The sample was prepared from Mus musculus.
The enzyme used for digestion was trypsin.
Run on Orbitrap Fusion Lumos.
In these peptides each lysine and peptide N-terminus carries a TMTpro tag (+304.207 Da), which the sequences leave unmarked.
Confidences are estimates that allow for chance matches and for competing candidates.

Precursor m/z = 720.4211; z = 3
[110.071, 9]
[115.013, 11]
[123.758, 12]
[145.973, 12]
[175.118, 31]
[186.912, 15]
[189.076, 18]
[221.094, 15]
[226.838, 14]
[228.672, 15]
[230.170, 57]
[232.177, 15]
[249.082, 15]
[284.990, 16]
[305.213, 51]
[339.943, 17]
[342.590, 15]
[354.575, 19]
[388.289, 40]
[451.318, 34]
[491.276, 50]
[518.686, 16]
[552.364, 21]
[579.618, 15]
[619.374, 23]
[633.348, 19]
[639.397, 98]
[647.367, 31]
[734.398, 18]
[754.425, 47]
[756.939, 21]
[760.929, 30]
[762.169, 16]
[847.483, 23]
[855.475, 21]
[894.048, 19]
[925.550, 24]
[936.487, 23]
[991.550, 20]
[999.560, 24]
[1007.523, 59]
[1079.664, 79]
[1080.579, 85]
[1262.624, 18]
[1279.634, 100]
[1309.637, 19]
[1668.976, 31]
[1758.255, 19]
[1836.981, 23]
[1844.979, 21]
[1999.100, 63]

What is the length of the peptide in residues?
Peptide length = 12 residues.

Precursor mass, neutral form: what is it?
Taking the proton mass 1.00728 off the m/z and then multiplying by 3 gives 2158.241 Da.

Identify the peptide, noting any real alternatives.
ADGVKPQTN[Deamidated]STK (confidence 99%)

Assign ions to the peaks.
{"305.213": "intact tag", "451.318": "y1", "491.276": "b2", "552.364": "y2", "619.374": "a4", "639.397": "y3", "647.367": "b4", "754.425": "y4", "756.939": "y8^2+", "760.929": "b9^2+", "855.475": "y5", "1079.664": "b5", "1080.579": "y7", "1668.976": "y10"}

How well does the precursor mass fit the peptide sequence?
The theoretical m/z is 720.4211, which gives an error of 0.0 ppm.

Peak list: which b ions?
b2, b4, b5 and b9.

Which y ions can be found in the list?
y1, y2, y3, y4, y5, y7, y8 and y10.